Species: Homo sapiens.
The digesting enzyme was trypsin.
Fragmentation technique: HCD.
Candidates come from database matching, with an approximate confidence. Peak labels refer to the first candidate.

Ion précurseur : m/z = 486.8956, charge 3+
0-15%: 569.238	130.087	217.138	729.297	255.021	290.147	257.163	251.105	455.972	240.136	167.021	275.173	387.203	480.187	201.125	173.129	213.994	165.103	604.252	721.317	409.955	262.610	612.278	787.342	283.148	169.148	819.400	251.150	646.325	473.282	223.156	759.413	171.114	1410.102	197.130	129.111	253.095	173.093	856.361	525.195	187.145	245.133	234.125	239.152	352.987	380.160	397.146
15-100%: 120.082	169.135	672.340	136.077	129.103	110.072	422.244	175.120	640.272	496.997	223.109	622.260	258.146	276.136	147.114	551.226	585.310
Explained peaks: y1 at 147.114, y2 at 275.173, y3 at 422.244, y4 at 585.310, y5 at 672.340, y6 at 819.400, b4 at 397.146, b6 at 569.238, b7 at 640.272, b8 at 787.342, y1-H2O at 129.103, y1-NH3 at 130.087, y2-H2O at 257.163, y2-NH3 at 258.146, b5-H2O at 480.187, b6-H2O at 551.226, b7-H2O at 622.260, b9-H2O at 856.361, a7 at 612.278, internal TA at 173.093, internal SY-CO at 223.109, internal SY at 251.105, internal DH at 253.095, internal FQ at 276.136, immonium H at 110.072, immonium F at 120.082, immonium Y at 136.077
Best candidate: SGDHTAAFSYFQK (near certain, 99%)
PTMs: none
Elemental formula: C66H91N17O21
Calculated mass: 1457.6575 Da
Mass error: +5.1 ppm
Share of listed intensity explained: 64%
Bonds covered: 8 of 12